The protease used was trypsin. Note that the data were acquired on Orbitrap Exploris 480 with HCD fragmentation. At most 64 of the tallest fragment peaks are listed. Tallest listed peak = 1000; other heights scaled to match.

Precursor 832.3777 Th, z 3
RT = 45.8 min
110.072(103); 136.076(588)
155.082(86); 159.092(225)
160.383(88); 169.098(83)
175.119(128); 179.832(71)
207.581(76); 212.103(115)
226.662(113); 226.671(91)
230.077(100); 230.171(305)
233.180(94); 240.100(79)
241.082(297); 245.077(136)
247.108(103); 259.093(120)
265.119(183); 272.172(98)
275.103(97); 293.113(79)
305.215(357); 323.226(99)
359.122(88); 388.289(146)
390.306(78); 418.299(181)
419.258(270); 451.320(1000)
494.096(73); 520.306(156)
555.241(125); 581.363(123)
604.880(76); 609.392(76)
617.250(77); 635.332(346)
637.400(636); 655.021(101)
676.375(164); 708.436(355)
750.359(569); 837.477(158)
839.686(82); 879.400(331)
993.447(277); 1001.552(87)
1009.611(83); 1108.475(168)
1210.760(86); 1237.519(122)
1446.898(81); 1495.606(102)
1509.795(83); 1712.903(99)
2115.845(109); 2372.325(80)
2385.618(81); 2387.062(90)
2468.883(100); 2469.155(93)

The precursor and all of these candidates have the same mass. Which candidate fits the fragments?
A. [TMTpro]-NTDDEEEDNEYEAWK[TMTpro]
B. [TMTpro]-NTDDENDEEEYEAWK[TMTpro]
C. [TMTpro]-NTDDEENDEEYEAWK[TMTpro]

Candidate B.

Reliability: 99%
Peak labels:
- 136.076: imm Y
- 159.092: imm W
- 230.077: int ND
- 241.082: int EE-H2O
- 245.077: int DE
- 259.093: int EE
- 265.119: int EY-CO
- 275.103: int EY-H2O
- 293.113: int EY
- 305.215: cleaved tag
- 359.122: int DEN
- 419.258: b1
- 451.320: y1
- 520.306: b2
- 635.332: b3
- 637.400: y2
- 708.436: y3
- 750.359: b4
- 837.477: y4
- 879.400: b5
- 993.447: b6
- 1108.475: b7
- 1237.519: b8
- 1495.606: b10